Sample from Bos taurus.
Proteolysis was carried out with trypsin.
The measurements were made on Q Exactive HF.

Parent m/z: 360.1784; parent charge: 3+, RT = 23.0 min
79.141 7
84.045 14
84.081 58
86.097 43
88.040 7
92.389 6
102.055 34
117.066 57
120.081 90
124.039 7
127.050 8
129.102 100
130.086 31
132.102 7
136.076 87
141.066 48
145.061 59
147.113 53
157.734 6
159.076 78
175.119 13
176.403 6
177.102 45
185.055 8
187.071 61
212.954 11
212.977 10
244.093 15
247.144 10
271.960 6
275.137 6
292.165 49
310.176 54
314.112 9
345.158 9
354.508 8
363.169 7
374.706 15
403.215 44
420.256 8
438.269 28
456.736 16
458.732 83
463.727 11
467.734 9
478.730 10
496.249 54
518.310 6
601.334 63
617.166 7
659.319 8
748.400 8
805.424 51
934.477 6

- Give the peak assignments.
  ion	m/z
E-H2O immonium	84.05
K-NH3 immonium	84.08
E immonium	102.06
a2	117.07
F immonium	120.08
b2-H2O	127.05
y1-H2O	129.10
y1-NH3	130.09
Y immonium	136.08
b2	145.06
y1	147.11
internal-GE-CO	159.08
internal-GE	187.07
internal-GEG	244.09
y2-H2O	292.17
y2	310.18
y5++	374.71
y6++	403.22
y3	438.27
y7-H2O++	458.73
y7++	467.73
y8++	496.25
y4	601.33
y5	748.40
y6	805.42
y7	934.48

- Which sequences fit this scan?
  SGEGFYKYK
Reliability: secure
Alternative assignments: none